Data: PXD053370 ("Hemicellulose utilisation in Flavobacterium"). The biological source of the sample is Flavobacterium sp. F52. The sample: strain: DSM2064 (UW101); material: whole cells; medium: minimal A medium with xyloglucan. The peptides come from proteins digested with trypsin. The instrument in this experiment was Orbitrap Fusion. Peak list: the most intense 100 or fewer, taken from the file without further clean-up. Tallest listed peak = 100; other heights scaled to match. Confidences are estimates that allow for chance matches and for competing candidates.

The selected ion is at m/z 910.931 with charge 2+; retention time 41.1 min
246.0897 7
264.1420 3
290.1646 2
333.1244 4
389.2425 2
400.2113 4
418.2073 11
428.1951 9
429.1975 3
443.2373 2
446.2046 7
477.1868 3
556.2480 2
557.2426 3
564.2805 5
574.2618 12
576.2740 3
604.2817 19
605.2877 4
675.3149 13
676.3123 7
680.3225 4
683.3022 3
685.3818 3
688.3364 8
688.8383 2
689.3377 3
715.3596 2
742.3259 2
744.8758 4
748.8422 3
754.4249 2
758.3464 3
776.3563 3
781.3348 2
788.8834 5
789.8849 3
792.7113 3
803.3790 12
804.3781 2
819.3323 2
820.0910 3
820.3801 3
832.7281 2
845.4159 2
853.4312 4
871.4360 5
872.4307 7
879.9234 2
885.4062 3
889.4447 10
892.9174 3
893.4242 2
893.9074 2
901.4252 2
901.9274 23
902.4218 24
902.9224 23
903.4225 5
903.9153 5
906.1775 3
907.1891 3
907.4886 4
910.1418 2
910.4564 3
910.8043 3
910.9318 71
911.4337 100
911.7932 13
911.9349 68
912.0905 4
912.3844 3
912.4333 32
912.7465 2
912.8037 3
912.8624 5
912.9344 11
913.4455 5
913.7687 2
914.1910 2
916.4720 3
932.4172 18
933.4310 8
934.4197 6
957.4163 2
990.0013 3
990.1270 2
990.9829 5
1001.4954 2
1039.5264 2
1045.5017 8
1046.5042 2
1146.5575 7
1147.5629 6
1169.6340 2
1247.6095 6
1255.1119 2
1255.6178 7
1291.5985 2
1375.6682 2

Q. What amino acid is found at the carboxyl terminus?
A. R, arginine.

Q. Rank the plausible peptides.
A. MNSLQTTIEQAWENR, probability 0.99

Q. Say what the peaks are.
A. 246.0897 b2 | 333.1244 b3 | 418.2073 y3 | 428.1951 b4-18 | 429.1975 b4-18 M+1 | 446.2046 b4 | 556.2480 b5-18 | 557.2426 b5-17 | 574.2618 b5 | 604.2817 y4 | 605.2877 y4 M+1 | 675.3149 b6 | 676.3123 b6 M+1 | 688.3364 y11^2+ | 688.8383 y11^2+ M+1 | 689.3377 y11^2+ M+2 | 744.8758 y12^2+ | 758.3464 b7-18 | 776.3563 b7 | 803.3790 y6 | 804.3781 y6 M+1 | 845.4159 y14^2+ | 871.4360 b8-18 | 872.4307 b8-17 | 889.4447 b8 | 901.9274 p-18^2+ | 902.4218 p-18^2+ M+1 | 902.9224 p-18^2+ M+2 | 903.4225 p-18^2+ M+3 | 910.9318 p^2+ | 911.4337 p^2+ M+1 | 911.9349 p^2+ M+2 | 912.4333 p^2+ M+3 | 932.4172 y7 | 1045.5017 y8 | 1046.5042 y8 M+1 | 1146.5575 b10 | 1147.5629 b10 M+1 | 1247.6095 y10 | 1375.6682 y11

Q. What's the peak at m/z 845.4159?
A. Peak at m/z 845.4159, assigned y14^2+: the last 14 residues (NSLQTTIEQAWENR), charge 2+.

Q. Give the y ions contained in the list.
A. y3, y4, y6, y7, y8, y10, y11, y12 and y14.